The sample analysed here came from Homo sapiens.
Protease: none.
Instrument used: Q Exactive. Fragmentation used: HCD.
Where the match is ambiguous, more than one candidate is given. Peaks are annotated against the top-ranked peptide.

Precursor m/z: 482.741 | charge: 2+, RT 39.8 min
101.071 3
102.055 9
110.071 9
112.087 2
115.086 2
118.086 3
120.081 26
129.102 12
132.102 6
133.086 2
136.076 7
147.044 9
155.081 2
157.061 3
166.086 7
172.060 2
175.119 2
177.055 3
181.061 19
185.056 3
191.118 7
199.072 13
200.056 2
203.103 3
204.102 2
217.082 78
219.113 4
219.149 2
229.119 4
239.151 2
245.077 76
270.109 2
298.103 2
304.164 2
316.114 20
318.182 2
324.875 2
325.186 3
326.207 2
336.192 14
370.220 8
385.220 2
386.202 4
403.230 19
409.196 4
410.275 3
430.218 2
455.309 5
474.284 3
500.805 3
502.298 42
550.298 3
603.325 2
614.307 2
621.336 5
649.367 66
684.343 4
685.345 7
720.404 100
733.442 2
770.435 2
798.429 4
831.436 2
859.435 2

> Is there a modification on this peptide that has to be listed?
No, none to report.

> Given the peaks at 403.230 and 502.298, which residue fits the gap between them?
A gap of 99.068 fits valine (V), residue mass 99.068.

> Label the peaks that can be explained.
mz,ion
118.09,y_1 +V
403.23,y_3 +RE
502.30,y_4 +V
649.37,y_5 +F
325.19,y_5^2
720.40,y_6 +A
245.08,b_2 +DE
316.11,b_3 +A
229.12,y_2-H2O
385.22,y_3-H2O
386.20,y_3-NH3
831.44,y_7-H2O
298.10,b_3-H2O
217.08,a_2
191.12,int. AF-CO
219.11,int. AF
318.18,int. AFV
474.28,int. AFVR
102.06,immonium E
112.09,immonium R-NH3
120.08,immonium F

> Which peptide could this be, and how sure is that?
DEAFVREV [99%]

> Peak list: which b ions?
b2 and b3.

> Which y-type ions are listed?
y1, y3, y4, y5 and y6.